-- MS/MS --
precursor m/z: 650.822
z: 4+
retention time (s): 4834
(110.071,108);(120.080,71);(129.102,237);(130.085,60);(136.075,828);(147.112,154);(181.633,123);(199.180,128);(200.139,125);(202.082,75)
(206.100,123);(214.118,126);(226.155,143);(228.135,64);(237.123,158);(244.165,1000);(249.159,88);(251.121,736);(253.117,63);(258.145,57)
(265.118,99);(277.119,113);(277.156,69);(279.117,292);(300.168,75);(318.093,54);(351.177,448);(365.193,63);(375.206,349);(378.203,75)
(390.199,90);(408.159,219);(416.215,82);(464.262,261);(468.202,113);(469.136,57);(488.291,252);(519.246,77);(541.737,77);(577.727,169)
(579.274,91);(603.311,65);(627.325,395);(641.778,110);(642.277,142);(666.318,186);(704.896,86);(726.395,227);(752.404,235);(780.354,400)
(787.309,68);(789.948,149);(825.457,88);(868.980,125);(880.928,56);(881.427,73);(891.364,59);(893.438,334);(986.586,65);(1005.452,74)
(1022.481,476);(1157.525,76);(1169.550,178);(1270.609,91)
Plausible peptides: {"VNHIYVNSDDIKETGYTYIMPK": 0.99}
PTMs: none | Elemental formula: C117H178N28O37S | Intensity explained: 52% | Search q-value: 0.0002 | Residues the ladder does not order: V1-N2, S8-D10, K12-Y16, T17-Y18
Peaks accounted for: 110.071 H immonium | 129.102 y1-18 | 130.085 y1-17 | 136.075 Y immonium | 147.112 y1 | 202.082 internal NS | 214.118 b2 | 226.155 y2-18 | 237.123 internal YT-28 | 244.165 y2 | 249.159 internal IY-28 | 258.145 internal KE | 265.118 internal YT | 277.156 internal IY | 318.093 internal SDD | 351.177 b3 | 365.193 internal NHI | 375.206 y3 | 378.203 internal TYI | 416.215 internal KETG | 464.262 b4 | 488.291 y4 | 627.325 b5 | 726.395 b6 | 752.404 y6 | 880.928 y15^2 | 881.427 y15^2+i | 1157.525 b10 | 1270.609 b11
Apparently also in the isolation window: MFEINFENEK (2+, m/z 650.80): 279.117 b2 | 390.199 y3 | 408.159 b3 | 780.354 y6 | 893.438 y7 | 1022.481 y8 | 1169.550 y9

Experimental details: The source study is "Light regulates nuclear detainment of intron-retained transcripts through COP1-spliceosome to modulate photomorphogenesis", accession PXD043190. Biological source: Arabidopsis thaliana. Sample conditions: genotype: DCS3 overexpression (HA tag); treatment: immunoprecipitation bait DCS3 (HA tag). The protease used was trypsin. Spectra from Orbitrap Fusion, fragmentation method HCD.